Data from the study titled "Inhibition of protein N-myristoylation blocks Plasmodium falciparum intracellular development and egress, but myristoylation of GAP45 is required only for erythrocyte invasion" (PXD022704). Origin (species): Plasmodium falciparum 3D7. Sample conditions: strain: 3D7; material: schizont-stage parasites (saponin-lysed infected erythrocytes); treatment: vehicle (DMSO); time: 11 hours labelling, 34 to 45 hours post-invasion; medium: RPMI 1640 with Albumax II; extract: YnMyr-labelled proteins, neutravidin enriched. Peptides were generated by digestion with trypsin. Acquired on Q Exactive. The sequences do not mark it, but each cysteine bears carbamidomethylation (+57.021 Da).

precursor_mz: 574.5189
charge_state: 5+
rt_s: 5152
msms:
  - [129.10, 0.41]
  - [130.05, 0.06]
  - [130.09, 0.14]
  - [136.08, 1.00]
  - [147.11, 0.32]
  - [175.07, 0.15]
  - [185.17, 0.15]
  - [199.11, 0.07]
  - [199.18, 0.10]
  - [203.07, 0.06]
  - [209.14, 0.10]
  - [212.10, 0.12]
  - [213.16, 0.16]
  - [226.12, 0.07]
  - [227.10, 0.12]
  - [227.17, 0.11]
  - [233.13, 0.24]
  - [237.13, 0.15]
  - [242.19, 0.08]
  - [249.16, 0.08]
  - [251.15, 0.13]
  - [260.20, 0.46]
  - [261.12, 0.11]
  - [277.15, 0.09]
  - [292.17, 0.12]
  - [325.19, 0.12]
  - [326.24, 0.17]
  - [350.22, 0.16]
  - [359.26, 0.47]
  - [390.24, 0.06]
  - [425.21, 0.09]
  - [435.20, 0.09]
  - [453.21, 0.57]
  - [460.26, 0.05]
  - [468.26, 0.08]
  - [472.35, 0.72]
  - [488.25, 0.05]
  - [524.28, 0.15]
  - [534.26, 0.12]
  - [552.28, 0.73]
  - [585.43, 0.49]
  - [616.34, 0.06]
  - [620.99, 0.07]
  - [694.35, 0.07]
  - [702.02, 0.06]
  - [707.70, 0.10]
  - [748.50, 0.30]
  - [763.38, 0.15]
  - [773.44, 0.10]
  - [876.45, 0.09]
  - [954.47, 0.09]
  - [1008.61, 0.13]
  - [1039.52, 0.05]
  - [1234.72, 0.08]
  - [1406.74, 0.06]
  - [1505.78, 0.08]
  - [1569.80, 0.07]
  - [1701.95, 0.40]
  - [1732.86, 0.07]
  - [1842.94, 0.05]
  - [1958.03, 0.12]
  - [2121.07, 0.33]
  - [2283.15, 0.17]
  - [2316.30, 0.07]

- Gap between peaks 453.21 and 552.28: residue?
  Measured gap 99.07 versus residue mass 99.07: a match to valine (V).

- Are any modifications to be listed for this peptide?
  No, there is none to report.

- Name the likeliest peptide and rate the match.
  DSIHVPNIYKPQNKPEPYYLIVLK
Reliability: very high

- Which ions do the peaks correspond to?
  147.11 [y1], 260.20 [y2], 359.26 [y3], 472.35 [y4], 585.43 [y5], 748.50 [y6], 1008.61 [y8], 1234.72 [y10], 1701.95 [y14], 203.07 [b2], 453.21 [b4], 552.28 [b5], 763.38 [b7], 876.45 [b8], 1039.52 [b9], 620.99 [b16(3+)], 1958.03 [b17], 2121.07 [b18], 707.70 [b18(3+)], 130.09 [y1-NH3], 242.19 [y2-H2O], 435.20 [b4-H2O], 534.26 [b5-H2O], 1842.94 [b16-H2O], 175.07 [a2], 425.21 [a4], 524.28 [a5], 185.17 [internal IV-CO], 199.11 [internal PE-CO], 199.18 [internal LI-CO], 209.14 [internal HV-CO], 212.10 [internal PN], 213.16 [internal IV], 226.12 [internal PQ], 227.10 [internal PE], 227.17 [internal LI], 233.13 [internal PY-CO], 237.13 [internal HV], 249.16 [internal IY-CO], 251.15 [internal IH], 261.12 [internal PY], 277.15 [internal IY], 292.17 [internal YK], 325.19 [internal PNI], 326.24 [internal LIV], 350.22 [internal IHV], 390.24 [internal YLI], 468.26 [internal KPQN], 488.25 [internal PNIY], 694.35 [internal PQNKPE], 136.08 [immonium Y]

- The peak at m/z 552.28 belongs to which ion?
  The ion b5 gives the peak at m/z 552.28; it corresponds to the first 5 residues (DSIHV), charge 1+.

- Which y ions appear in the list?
  y1, y2, y3, y4, y5, y6, y8, y10 and y14.

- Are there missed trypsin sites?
  The peptide contains none.

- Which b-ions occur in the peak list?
  b2, b4, b5, b7, b8, b9, b16, b17 and b18.